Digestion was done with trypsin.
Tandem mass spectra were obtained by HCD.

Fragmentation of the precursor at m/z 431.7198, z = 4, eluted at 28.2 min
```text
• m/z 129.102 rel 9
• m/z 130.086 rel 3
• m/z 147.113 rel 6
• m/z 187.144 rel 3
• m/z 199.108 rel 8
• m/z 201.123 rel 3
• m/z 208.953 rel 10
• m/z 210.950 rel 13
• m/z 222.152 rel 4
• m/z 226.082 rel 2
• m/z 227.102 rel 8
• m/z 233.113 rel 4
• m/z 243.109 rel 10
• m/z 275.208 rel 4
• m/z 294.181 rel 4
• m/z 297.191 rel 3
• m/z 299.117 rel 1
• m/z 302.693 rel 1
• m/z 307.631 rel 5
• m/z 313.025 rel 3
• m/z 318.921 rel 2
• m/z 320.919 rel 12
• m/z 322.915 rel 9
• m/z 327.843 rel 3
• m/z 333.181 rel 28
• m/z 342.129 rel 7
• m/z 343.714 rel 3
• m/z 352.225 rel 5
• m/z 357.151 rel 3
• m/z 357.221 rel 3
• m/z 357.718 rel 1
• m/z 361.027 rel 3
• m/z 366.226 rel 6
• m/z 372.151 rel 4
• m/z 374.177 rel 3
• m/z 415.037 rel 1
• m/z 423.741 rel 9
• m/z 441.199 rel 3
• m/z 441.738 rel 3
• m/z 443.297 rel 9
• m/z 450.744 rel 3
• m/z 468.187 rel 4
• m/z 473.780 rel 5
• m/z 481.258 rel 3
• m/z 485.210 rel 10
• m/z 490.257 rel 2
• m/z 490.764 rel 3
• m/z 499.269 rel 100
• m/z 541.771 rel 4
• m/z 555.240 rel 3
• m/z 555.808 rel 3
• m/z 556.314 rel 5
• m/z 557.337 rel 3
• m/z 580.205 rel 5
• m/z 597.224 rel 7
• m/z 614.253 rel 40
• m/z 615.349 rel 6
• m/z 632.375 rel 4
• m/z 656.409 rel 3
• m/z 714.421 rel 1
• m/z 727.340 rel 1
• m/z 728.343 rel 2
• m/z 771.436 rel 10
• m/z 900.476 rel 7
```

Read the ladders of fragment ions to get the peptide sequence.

Precursor at m/z 431.7198 and 4+, hence neutral mass 1722.850 Da.

In the y series, reading runs from the C-terminus and begins at water plus a proton (19.018):
y1 147.113: +128.095 = K
y2 275.208: +128.095 = K
y4 443.297: +168.089 = possibly A + P (order not shown)
y5 557.337: +114.040 = N
y6 656.409: +99.072 = V
y7 771.436: +115.027 = D
y8 900.476: +129.040 = E
From the last y ion to the intact peptide (MH+): 823.38 = unidentified residues

b ions read from the N-terminal end; the starting point is a proton (1.007):
b2 243.109: +242.102 = possibly N + Q (order not shown)
b3 357.151: +114.042 = N
b4 485.210: +128.059 = Q
b5 614.253: +129.043 = E
b6 727.340: +113.087 = L/I

Joining the ladders at b 727.340 and y 900.476: 97.05 = P

The steps fix {242.102}NQELPEDVN{168.089}KK, where a mass stands for residues that they leave open. Leu and Ile weigh the same, so both are written L.

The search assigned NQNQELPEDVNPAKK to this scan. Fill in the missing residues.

242.102 Da is NQ, whose residues add up to 242.102.
168.089 Da is PA, whose residues add up to 168.090.
The whole peptide comes to 1722.854 Da, against 1722.850 measured.

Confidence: firm, 99%
What each peak is: y1 = 147.113; y2 = 275.208; y4 = 443.297; y4++ = 222.152; y5 = 557.337; y6 = 656.409; y7 = 771.436; y8 = 900.476; y8++ = 450.744; y9++ = 499.269; y9+++ = 333.181; y10++ = 555.808; b2 = 243.109; b3 = 357.151; b4 = 485.210; b5 = 614.253; b6 = 727.340; y1-H2O = 129.102; y1-NH3 = 130.086; y8-H2O++ = 441.738; b2-NH3 = 226.082; b4-NH3 = 468.187; b5-NH3 = 597.224; int(PE-CO) = 199.108; int(PE) = 227.102; int(PAK) = 297.191; int(PED) = 342.129; int(NQE) = 372.151; int(PEDV) = 441.199; int(PEDVN) = 555.240